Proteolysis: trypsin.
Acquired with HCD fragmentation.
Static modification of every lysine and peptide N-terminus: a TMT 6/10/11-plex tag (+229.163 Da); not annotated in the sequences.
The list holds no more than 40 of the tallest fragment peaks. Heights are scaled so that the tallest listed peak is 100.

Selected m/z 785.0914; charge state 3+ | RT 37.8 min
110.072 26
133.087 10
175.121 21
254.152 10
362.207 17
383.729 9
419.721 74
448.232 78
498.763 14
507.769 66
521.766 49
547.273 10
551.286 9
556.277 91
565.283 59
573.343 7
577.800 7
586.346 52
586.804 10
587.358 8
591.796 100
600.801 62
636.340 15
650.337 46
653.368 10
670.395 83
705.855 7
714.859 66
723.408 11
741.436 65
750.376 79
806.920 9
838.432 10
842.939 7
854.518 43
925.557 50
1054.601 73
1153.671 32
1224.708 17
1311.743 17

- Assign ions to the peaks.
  [(175.121, "y1"), (573.343, "y5"), (670.395, "y6"), (741.436, "y7"), (854.518, "y8"), (925.557, "y9"), (1054.601, "y10"), (1153.671, "y11"), (1224.708, "y12"), (1311.743, "y13"), (586.346, "b4"), (723.408, "b5"), (362.207, "b5(2+)"), (838.432, "b6"), (419.721, "b6(2+)"), (448.232, "b7(2+)"), (521.766, "b8(2+)"), (565.283, "b9(2+)"), (600.801, "b10(2+)"), (650.337, "b11(2+)"), (714.859, "b12(2+)"), (750.376, "b13(2+)"), (806.920, "b14(2+)"), (653.368, "y6-NH3"), (556.277, "b9-H2O(2+)"), (591.796, "b10-H2O(2+)"), (705.855, "b12-H2O(2+)"), (254.152, "internal PGV"), (110.072, "immonium H")]

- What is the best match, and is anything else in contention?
  #1 GALDHDGFSAVEAIAPGVIER | 0.99

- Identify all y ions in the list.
  y1, y5, y6, y7, y8, y9, y10, y11, y12 and y13.